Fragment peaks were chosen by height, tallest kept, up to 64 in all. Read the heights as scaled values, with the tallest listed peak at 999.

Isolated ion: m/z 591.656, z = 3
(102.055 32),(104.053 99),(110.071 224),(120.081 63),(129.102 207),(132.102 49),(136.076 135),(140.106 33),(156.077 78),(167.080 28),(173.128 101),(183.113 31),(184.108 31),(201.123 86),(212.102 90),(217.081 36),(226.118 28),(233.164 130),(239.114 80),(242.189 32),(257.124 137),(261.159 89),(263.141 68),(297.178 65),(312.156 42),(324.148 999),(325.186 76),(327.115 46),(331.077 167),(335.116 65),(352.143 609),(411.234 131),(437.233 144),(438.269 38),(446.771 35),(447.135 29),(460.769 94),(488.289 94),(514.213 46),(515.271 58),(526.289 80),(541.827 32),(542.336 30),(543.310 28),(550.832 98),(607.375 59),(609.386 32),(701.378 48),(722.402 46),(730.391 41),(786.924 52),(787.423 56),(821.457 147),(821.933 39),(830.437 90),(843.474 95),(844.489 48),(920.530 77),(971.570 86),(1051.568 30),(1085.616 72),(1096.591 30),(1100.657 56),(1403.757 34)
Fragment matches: 102.055 y1-H2O; 110.071 immonium H; 173.128 a2; 183.113 b2-H2O; 201.123 b2; 239.114 y2-H2O; 257.124 y2; 312.156 b3-H2O; 447.135 internal SEDD; 541.827 y10-H2O++; 550.832 y10++; 607.375 y11++; 722.402 y13++; 786.924 y14++; 787.423 y14++ isotope; 821.933 y15-NH3++; 830.437 y15++; 1100.657 y10; 1403.757 b13
Sequence: LSEDDLPIRPIGPIHT
Match probability: 0.90
Close rivals: none
Modified residues: none | Chemical formula: C79H129N21O25 | Monoisotopic mass: 1771.9468 Da | Explained intensity: 22% | Cleavages seen: 7 of 15 | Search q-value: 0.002 | Species: Diaphorina citri | Measured neutral mass: 1771.946 Da | Residues the ladder does not order: P7-P13, H15-T16

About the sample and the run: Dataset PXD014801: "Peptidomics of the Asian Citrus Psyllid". The sample material stems from Diaphorina citri. Data were acquired on peptides that had not been treated with a protease. MS instrument: Orbitrap Fusion Lumos.